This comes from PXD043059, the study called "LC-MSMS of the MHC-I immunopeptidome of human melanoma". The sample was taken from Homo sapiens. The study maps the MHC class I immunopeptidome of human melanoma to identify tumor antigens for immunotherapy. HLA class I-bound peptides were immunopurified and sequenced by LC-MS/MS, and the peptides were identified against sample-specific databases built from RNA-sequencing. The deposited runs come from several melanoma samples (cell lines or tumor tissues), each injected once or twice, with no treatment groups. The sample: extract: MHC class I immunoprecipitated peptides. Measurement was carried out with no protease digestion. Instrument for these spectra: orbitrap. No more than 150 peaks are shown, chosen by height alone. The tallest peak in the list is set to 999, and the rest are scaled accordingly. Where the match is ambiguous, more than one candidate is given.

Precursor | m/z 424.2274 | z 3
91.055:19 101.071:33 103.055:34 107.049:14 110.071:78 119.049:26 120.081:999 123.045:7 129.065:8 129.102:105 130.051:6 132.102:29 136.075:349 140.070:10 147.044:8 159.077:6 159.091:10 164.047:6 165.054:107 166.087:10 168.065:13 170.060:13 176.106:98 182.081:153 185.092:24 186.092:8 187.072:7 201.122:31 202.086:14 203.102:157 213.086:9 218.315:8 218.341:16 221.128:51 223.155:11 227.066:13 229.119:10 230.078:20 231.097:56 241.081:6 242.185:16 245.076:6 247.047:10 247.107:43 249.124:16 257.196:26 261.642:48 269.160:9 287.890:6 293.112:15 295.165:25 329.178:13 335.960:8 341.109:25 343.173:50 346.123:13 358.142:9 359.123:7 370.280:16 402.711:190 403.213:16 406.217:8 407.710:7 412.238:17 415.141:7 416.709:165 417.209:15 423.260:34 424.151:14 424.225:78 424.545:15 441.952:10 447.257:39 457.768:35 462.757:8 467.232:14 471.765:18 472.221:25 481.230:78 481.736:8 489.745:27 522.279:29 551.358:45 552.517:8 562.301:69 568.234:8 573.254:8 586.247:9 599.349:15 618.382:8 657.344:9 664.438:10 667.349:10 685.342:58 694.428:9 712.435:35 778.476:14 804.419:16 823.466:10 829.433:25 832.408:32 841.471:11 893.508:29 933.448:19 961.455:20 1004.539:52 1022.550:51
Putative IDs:
1) FTEDNLKKLY (prob. 99%)
Modified residues: none | Intensity explained: 53% | Backbone bonds with an ion: 8 of 9 | Neutral mass: 1269.660 Da
Ion assignments: 182.081 y1, 295.165 y2, 551.358 y4, 664.438 y5, 778.476 y6, 893.508 y7, 447.257 y7++, 1022.550 y8, 562.301 y9++, 249.124 b2, 1004.539 y8-H2O, 221.128 a2, 424.225 prec+++, 203.102 int. TE-CO, 213.086 int. TE-H2O, 227.066 int. ED-H2O, 230.078 int. DN, 231.097 int. TE, 242.185 int. LK, 245.076 int. ED, 257.196 int. KK, 346.123 int. TED, 370.280 int. LKK, 120.081 imm. F, 136.075 imm. Y